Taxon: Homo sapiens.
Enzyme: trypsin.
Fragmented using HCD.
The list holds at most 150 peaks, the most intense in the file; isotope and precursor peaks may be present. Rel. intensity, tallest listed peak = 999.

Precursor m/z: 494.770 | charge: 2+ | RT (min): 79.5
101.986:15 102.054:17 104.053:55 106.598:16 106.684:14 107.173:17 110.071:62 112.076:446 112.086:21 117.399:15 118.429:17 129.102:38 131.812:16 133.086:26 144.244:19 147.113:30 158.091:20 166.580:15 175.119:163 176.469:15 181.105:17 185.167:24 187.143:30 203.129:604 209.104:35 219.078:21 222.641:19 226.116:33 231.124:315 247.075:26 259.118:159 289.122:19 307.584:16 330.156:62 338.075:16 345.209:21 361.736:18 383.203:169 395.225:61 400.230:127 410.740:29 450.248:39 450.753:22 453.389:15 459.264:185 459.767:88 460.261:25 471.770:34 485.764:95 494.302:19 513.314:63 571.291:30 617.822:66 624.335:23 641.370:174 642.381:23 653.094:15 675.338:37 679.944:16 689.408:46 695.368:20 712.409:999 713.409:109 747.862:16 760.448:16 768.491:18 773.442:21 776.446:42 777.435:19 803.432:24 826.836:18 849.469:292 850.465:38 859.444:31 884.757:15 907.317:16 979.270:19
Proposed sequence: [+42.0106]-PHAQIPQR
How sure: near certain
Formula: C43H69N15O12; Calculated mass: 987.5250 Da; Source protein: Kappa-casein (CSN3, P07498); Residues: 89-96
Peak annotations: 175.119 y(1) | 400.230 y(3) | 513.314 y(4) | 641.370 y(5) | 712.409 y(6) | 849.469 y(7) | 158.091 y(1)-NH3 | 383.203 y(3)-NH3 | 259.118 b(2)-H2O | 330.156 b(3)-H2O | 112.076 a(1) | 485.764 precursor-H2O^2 | 209.104 internal HA | 226.116 internal PQ | 450.248 internal HAQI | 110.071 imm(H) | 112.086 imm(R-NH3) | 713.409 y(6) 13C | 850.465 y(7) 13C